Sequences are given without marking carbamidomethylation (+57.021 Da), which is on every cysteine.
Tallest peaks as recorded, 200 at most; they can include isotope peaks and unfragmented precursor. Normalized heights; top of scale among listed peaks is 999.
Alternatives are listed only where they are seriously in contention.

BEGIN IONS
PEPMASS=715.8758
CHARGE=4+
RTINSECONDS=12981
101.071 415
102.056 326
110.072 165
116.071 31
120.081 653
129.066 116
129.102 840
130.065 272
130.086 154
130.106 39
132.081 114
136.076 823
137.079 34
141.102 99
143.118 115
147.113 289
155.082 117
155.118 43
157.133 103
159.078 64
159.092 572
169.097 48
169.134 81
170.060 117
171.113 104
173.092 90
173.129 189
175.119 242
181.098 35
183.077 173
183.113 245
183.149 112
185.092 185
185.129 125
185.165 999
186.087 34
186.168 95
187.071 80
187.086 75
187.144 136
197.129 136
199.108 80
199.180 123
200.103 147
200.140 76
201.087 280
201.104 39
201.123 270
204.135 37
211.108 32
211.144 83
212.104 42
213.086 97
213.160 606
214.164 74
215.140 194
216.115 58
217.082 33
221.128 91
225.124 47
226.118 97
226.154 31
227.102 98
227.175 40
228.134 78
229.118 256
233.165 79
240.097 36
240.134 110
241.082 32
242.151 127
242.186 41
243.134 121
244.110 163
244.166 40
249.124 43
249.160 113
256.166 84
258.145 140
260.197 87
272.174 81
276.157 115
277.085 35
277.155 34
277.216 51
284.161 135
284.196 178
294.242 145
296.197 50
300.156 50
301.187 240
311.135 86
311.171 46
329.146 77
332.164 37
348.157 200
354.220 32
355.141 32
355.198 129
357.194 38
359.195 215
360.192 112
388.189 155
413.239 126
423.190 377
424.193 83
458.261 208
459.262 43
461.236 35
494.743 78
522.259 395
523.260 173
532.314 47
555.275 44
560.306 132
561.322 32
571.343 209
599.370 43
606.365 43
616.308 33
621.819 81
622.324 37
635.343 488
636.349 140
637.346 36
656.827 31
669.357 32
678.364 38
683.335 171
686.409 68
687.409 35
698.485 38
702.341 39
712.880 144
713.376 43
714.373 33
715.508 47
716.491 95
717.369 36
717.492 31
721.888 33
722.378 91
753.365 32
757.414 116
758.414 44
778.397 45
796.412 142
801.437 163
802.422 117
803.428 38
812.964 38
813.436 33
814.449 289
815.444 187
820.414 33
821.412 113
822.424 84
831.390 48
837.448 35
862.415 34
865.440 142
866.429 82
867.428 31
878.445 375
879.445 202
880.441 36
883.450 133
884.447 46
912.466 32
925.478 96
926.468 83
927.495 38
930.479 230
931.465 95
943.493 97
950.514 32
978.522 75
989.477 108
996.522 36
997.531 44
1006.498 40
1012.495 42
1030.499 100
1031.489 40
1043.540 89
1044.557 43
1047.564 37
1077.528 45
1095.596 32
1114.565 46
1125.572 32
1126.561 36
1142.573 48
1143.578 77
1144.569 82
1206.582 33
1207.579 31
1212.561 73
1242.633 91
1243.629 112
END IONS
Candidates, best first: {"LVAEFPEKEAQLSLVEAQGWLVM[+15.9949]EK": "99%"}
Modified residues: oxidation on M23; Error: +0.4 ppm; Matched intensity: 47%; Bonds covered: 15 of 24; Source protein: Nesprin-3 (SYNE3, Q6ZMZ3); Species: Homo sapiens
Fragment matches: 147.113 -> y1, 276.157 -> y2, 423.190 -> y3, 522.259 -> y4, 635.343 -> y5, 878.445 -> y7, 1006.498 -> y8, 1206.582 -> y10, 883.450 -> y23(3+), 213.160 -> b2, 284.196 -> b3, 413.239 -> b4, 560.306 -> b5, 1043.540 -> b9, 1242.633 -> b11, 621.819 -> b11(2+), 678.364 -> b12(2+), 129.102 -> y1-H2O, 130.086 -> y1-NH3, 258.145 -> y2-H2O, 359.195 -> y3-CH4SO, 458.261 -> y4-CH4SO, 571.343 -> y5-CH4SO, 814.449 -> y7-CH4SO, 989.477 -> y8-NH3, 865.440 -> y15-NH3(2+), 1142.573 -> y20-NH3(2+), 669.357 -> b12-H2O(2+), 712.880 -> b13-H2O(2+), 185.165 -> a2, 532.314 -> a5, 300.156 -> internal VAE, 311.135 -> internal EAQ-H2O, 329.146 -> internal EAQ, 348.157 -> internal AEF, 355.198 -> internal PEK, 357.194 -> internal GWL, 360.192 -> internal LVM[+15.9949], 555.275 -> internal PEKEA, 683.335 -> internal PEKEAQ, 101.071 -> imm. Q, 102.056 -> imm. E, 120.081 -> imm. F, 159.092 -> imm. W, 130.106 -> y1-H2O+i, 186.168 -> a2+i, 214.164 -> b2+i, 424.193 -> y3+i, 459.262 -> y4-CH4SO+i, 523.260 -> y4+i, 622.324 -> b11(2+)+i, 636.349 -> y5+i, 713.376 -> b13-H2O(2+)+i, 879.445 -> y7+i, 880.441 -> y7+2i, 1207.579 -> y10+i, 1243.629 -> b11+i

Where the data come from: The sample derives from Homo sapiens. Sample conditions: material: peripheral blood mononuclear cells; treatment: inflammatory stimulation plus dexamethasone; extract: nuclear proteins; method: Q Exactive LC-MS/MS. Cleaved with trypsin. Precursor fragmentation: HCD.